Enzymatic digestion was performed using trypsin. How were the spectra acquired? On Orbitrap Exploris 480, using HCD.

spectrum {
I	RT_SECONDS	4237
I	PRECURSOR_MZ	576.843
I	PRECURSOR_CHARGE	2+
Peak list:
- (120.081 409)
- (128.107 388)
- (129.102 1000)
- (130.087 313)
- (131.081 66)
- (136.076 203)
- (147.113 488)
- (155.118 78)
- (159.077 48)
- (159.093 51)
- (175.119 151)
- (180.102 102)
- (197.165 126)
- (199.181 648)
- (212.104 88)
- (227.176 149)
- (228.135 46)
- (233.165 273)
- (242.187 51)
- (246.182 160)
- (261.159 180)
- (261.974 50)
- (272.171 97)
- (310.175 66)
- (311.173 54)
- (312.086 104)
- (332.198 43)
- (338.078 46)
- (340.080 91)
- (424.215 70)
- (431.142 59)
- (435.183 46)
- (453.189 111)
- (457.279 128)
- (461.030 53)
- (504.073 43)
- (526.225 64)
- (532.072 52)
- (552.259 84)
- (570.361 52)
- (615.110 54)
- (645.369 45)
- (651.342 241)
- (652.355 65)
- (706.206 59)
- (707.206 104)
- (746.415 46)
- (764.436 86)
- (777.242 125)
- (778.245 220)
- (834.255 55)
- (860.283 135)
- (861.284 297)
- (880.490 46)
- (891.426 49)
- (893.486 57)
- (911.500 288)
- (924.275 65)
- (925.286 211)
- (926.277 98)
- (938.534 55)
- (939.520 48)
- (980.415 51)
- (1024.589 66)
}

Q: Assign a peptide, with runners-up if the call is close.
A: KIFIGGLNYK
Est. probability: 0.99

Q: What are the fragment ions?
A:
- 120.081: immonium F
- 129.102: y1-H2O
- 130.087: y1-NH3
- 136.076: immonium Y
- 147.113: y1
- 228.135: internal IGG
- 242.187: b2
- 310.175: y2
- 424.215: y3
- 651.342: y6
- 764.436: y7
- 911.500: y8
- 1024.589: y9